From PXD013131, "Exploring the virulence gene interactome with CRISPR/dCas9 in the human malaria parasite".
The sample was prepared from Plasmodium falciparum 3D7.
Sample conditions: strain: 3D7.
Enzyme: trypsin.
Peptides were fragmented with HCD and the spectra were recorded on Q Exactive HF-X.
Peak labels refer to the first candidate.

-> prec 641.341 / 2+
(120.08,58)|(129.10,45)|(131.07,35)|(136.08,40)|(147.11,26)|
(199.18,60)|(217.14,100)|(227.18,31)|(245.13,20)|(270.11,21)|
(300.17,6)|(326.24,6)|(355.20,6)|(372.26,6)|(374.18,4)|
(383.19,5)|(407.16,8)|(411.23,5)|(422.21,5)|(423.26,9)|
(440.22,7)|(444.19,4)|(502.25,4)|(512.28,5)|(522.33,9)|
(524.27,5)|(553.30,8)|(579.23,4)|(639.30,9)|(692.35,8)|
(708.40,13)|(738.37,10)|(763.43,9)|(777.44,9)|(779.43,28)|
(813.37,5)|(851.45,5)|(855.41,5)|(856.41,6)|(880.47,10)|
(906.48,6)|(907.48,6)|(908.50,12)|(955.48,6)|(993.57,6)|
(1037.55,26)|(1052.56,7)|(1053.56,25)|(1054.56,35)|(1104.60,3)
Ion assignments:
y1-H2O: 129.10
imm. Y: 136.08
y1: 147.11
a2: 217.14
b2: 245.13
b3: 374.18
y3: 423.26
y4: 522.33
y6: 708.40
y8: 908.50
y9: 1037.55
Match: MIESLADVYIK (firm)
Modifications: none
Formula: C58H96N12O18S
Calculated monoisotopic mass: 1280.6686 Da
Share of listed intensity explained: 39%
Bond coverage: 6 of 10
From protein: Leucine-rich repeat protein (PF3D7_0612200, C6KSW6)
Protein positions: 1601-1611
Measured neutral mass: 1280.667 Da
Order not fixed by the main ion series: M1-I2, S4-L5, A6-D7, Y9-I10